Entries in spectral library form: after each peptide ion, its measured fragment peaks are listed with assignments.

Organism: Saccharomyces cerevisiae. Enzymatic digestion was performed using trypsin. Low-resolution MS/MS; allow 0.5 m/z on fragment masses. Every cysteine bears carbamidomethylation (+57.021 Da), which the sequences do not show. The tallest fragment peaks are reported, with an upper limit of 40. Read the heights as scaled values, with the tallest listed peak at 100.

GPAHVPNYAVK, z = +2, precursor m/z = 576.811
246.22 <6> (y2)
317.26 <6> (y3)
335.23 <27> (a4)
363.22 <29> (b4)
364.22 <7> (b4 13C)
375.21 <9>
418.75 <5> (b8(2+))
419.25 <5>
434.29 <31> (a5)
435.30 <5>
446.24 <24>
454.27 <10> (b9(2+))
454.77 <4>
462.29 <52> (b5)
463.29 <17>
464.30 <23> (y8(2+))
464.80 <26>
474.28 <5>
480.32 <5> (y4)
481.32 <7>
499.81 <8> (y9(2+))
545.31 <19>
546.32 <6>
548.34 <11> (y10(2+))
559.33 <8> (b6)
567.84 <10> (precursor-H2O(2+))
673.38 <10> (b7)
679.40 <5>
691.41 <100> (y6)
692.41 <45> (y6 13C)
790.48 <34> (y7)
791.48 <11> (y7 13C)
836.44 <8> (b8)
837.44 <5> (b8 13C)
907.48 <16> (b9)
908.48 <8> (b9 13C)
927.54 <10> (y8)
998.58 <9> (y9)
999.58 <6> (y9 13C)
1006.54 <9> (b10)
Match confidence: confident

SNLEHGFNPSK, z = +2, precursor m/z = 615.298
275.21 <14>
331.24 <22> (y3)
354.18 <32>
355.17 <12>
372.19 <13>
439.27 <18>
445.28 <16> (y4)
476.25 <11>
487.79 <15>
514.78 <11>
514.80 <19> (y9(2+))
523.79 <69>
524.30 <21>
542.31 <13> (b10(2+))
560.34 <11>
561.34 <14>
577.77 <12>
578.31 <15>
602.35 <13>
606.83 <26>
607.32 <32>
607.83 <11>
617.33 <13>
622.33 <17>
649.36 <36> (y6)
651.38 <11>
675.37 <34>
676.37 <12>
737.33 <50>
738.33 <15>
746.38 <11>
746.41 <100>
747.41 <23>
756.38 <13>
785.39 <20> (b7)
786.43 <25> (y7)
837.40 <18>
899.44 <29> (b8)
973.51 <13>
974.53 <20>
Match confidence: confident

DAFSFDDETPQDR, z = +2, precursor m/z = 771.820
284.19 <14>
334.18 <35> (b3)
403.20 <25> (b4-H2O)
421.21 <21> (b4)
448.20 <11>
458.19 <10>
476.20 <31>
505.25 <10>
515.30 <100> (y4)
516.30 <36> (y4 13C)
522.28 <15>
550.27 <12> (b5-H2O)
561.77 <12> (y9(2+))
576.35 <11>
578.27 <35>
579.27 <23>
589.28 <42>
616.34 <54> (y5)
617.34 <13> (y5 13C)
677.34 <17>
678.82 <25> (y11(2+))
679.32 <43>
683.31 <20> (b6)
702.36 <13>
745.38 <28> (y6)
762.38 <10>
762.85 <20> (precursor-H2O(2+))
763.35 <19>
773.91 <32>
841.41 <18>
842.41 <10>
860.40 <31> (y7)
861.41 <22> (y7 13C)
953.49 <16>
975.43 <18> (y8)
976.44 <21>
1068.49 <12>
1122.50 <12> (y9)
1123.50 <16>
1209.55 <14> (y10)
Match confidence: confident